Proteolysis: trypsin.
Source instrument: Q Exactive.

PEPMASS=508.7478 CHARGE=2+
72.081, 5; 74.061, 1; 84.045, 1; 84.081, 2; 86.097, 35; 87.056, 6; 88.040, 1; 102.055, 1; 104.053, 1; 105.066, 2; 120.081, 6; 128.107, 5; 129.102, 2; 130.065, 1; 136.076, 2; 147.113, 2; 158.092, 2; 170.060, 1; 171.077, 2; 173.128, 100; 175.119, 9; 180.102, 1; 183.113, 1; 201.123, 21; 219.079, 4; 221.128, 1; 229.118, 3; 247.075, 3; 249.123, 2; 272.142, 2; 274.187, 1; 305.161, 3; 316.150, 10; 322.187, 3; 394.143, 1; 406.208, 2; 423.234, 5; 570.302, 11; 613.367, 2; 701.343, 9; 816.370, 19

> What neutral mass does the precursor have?
The expression (m/z − 1.00728) × 2 evaluates to 1015.481 Da.

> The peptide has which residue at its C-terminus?
Arginine, written R.

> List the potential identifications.
SIDMFTFR [0.99]

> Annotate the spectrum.
74.06 -> T immonium, 86.10 -> L/I immonium, 88.04 -> D immonium, 104.05 -> M immonium, 120.08 -> F immonium, 158.09 -> y1-NH3+, 173.13 -> a2+, 175.12 -> y1+, 183.11 -> b2-H2O+, 201.12 -> b2+, 219.08 -> int. DM-CO, 221.13 -> int. FT-CO, 229.12 -> int. ID, 247.08 -> int. DM, 249.12 -> int. FT, 305.16 -> y2-NH3+, 316.15 -> b3+, 322.19 -> y2+, 394.14 -> int. DMF, 406.21 -> y3-NH3+, 423.23 -> y3+, 570.30 -> y4+, 701.34 -> y5+, 816.37 -> y6+

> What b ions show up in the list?
b2 and b3.

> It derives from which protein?
Acyl-coenzyme A thioesterase 11 (acot11a, A0A8C4D5Q0), residues 257 to 264.

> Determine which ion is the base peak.
The peak at m/z 173.128 is a2+: the first 2 residues (SI), charge 1+, minus CO.